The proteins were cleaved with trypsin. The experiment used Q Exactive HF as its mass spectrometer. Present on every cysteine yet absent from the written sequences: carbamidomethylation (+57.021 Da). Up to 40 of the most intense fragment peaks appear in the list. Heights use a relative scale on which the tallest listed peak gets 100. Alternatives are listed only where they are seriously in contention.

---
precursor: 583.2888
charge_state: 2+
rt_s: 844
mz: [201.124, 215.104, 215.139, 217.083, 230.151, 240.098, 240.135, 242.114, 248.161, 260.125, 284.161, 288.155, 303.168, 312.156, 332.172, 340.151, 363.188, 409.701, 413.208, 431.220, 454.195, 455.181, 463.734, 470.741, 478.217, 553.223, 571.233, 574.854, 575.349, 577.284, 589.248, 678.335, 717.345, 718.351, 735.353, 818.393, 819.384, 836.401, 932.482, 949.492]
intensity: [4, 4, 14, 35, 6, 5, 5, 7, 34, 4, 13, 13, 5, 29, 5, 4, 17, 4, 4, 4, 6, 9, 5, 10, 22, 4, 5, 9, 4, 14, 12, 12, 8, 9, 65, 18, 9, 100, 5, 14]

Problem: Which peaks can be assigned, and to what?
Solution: 248.16 is y2, 363.19 is y3, 478.22 is y4, 577.28 is y5, 678.34 is y6, 735.35 is y7, 836.40 is y8, 949.49 is y9, 217.08 is b2, 230.15 is y2-H2O, 717.35 is y7-H2O, 818.39 is y8-H2O, 409.70 is y8-H2O++, 312.16 is b3-H2O, 413.21 is b4-H2O, 201.12 is TV internal, 215.10 is VD internal, 215.14 is TI internal, 242.11 is TGT-H2O internal, 260.13 is TGT internal

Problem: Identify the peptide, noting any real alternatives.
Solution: DTITGTVDDTK
Conf.: good, 90%

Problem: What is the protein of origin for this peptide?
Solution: Perilipin-4 isoform X1 (LOC113520983, A0A6J3C1A5), residues 572 to 582.

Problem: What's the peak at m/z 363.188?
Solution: The ion observed at m/z 363.188 is y3. It represents the last 3 residues (DTK), charge 1+.